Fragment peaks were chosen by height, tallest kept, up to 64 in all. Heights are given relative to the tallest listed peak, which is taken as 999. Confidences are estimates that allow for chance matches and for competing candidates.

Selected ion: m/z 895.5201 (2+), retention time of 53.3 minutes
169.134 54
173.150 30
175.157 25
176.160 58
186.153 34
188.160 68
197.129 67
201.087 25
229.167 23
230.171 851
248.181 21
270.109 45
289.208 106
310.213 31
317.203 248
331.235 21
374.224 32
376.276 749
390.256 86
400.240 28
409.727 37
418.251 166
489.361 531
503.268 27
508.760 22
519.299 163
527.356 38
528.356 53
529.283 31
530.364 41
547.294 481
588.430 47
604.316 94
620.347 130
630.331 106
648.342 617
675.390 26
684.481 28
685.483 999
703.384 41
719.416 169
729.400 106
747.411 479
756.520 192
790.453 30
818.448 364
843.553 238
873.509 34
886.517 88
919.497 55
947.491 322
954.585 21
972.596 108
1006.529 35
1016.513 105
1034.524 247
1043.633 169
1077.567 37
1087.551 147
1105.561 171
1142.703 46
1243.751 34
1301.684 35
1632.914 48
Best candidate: [+229.1629]-STETVAESAPVLK[+229.1629] [high]
Chemical formula: C73[13C]8H138N16[15N]2O26; Mass error: +1.0 ppm; Taxon: Drosophila melanogaster; Stretches of unproven order: none
Peak identities: y4 at 685.483, tag ion at 230.171, y1 at 376.276, b4 at 648.342, y2 at 489.361, b3 at 547.294, b5 at 747.411, b6 at 818.448, b7 at 947.491, b1 at 317.203, b8 at 1034.524, y6 at 843.553, y5 at 756.520, b9 at 1105.561, a5 at 719.416, y8 at 1043.633, b2 at 418.251, a3 at 519.299, b9-H2O at 1087.551, a4 at 620.347, y7 at 972.596, a1 at 289.208, b4-H2O at 630.331, b5-H2O at 729.400, b8-H2O at 1016.513, prec-H2O 2+ at 886.517, a2 at 390.256, internal PV at 197.129, a7 at 919.497, internal PV-CO at 169.134, y3 at 588.430, y9 at 1142.703, a9 at 1077.567, b11 at 1301.684, a8 at 1006.529, y10 at 1243.751, b3-H2O at 529.283, internal PVL at 310.213, a6 at 790.453, b2-H2O at 400.240, internal AE at 201.087, y7-H2O at 954.585

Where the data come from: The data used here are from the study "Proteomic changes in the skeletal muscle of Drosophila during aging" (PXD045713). Organism of origin: Drosophila melanogaster. The sample: run type: fraction series; strain: w1118; material: thorax (skeletal muscle), male; mixed conditions: age 1 week and 8 weeks; fraction: 11. Protease for the digest: trypsin. Fragmentation was carried out by HCD, with Orbitrap Fusion as the instrument.